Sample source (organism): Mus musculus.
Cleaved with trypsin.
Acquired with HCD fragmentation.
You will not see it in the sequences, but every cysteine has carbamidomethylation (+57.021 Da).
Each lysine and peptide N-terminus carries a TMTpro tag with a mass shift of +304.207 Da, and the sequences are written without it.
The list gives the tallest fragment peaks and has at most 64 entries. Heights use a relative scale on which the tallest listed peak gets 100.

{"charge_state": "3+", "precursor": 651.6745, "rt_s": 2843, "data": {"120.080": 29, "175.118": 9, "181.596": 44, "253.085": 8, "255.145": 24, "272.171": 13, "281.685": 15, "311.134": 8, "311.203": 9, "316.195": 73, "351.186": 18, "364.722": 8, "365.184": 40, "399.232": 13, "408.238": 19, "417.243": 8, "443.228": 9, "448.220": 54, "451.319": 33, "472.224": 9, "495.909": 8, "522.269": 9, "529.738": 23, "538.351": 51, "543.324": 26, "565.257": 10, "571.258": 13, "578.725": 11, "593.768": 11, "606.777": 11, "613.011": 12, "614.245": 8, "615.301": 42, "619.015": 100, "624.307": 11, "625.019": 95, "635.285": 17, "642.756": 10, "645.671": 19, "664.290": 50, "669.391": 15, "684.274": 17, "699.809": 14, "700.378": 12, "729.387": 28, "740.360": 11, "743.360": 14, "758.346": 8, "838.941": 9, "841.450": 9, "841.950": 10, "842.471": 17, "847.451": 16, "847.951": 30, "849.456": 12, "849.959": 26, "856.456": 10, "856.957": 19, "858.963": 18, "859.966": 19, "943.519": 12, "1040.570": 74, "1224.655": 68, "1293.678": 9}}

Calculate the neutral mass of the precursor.
Computed: 1952.002 Da. Method: (m/z − 1.00728) × 3.

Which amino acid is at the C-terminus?
Arginine [R].

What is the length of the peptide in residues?
It contains 15 residues.

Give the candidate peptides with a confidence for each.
{"TRS[Phospho]PSPTLGESLAPR": "99%"}

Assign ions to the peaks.
175.12 is y1 | 272.17 is y2 | 543.32 is y5 | 729.39 is y7 | 842.47 is y8 | 943.52 is y9 | 1040.57 is y10 | 281.69 is b2++ | 365.18 is b3++ | 255.15 is y2-NH3 | 1293.68 is y13-H3PO4 | 316.20 is b3-H3PO4++ | 364.72 is b4-H3PO4++ | 408.24 is b5-H3PO4++ | 448.22 is b5-H2O++ | 700.38 is b11-H3PO4++ | 740.36 is b11-H2O++ | 619.02 is precursor-H3PO4+++ | 645.67 is precursor-H2O+++

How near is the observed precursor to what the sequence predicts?
Calculated m/z 651.6757 implies an error of -1.9 ppm.

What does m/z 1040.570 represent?
m/z 1040.570 corresponds to y10, i.e. the last 10 residues (PTLGESLAPR), charge 1+.

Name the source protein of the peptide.
Pleckstrin homology-like domain family B member 1 (Phldb1, Q6PDH0), residues 518 to 532.

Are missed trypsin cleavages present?
Yes; the enzyme missed 1, after R2.